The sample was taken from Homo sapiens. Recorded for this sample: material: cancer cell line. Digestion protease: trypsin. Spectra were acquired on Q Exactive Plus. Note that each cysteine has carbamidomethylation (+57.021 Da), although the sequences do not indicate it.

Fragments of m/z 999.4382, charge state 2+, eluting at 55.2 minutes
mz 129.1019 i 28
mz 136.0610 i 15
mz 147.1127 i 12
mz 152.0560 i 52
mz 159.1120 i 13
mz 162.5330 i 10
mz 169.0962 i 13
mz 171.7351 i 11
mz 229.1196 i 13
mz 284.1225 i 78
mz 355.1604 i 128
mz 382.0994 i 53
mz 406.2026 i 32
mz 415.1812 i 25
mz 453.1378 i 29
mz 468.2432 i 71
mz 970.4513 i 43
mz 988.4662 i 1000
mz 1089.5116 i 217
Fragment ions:
b2-H3PO4: 169.0962
internal LD: 229.1196
b3-H3PO4: 284.1225
b4-H3PO4: 355.1604
b3: 382.0994
y4: 406.2026
internal DALD: 415.1812
b4: 453.1378
b5-H3PO4: 468.2432
y10-H2O: 970.4513
y10: 988.4662
y11: 1089.5116
Candidate peptides:
- S[Phospho]VDALDDLTPPSTAESGSR (90%)
Mods: phosphorylation on S1 | Molecular formula: C78H129N22O37P | Monoisotopic mass: 1996.8627 Da | Cleavages seen: 5 of 18 | Protein match: Lipolysis-stimulated lipoprotein receptor (LSR, Q86X29) | Order not fixed by the main ion series: S1-D3, L5-L8, P10-E15, S16-R19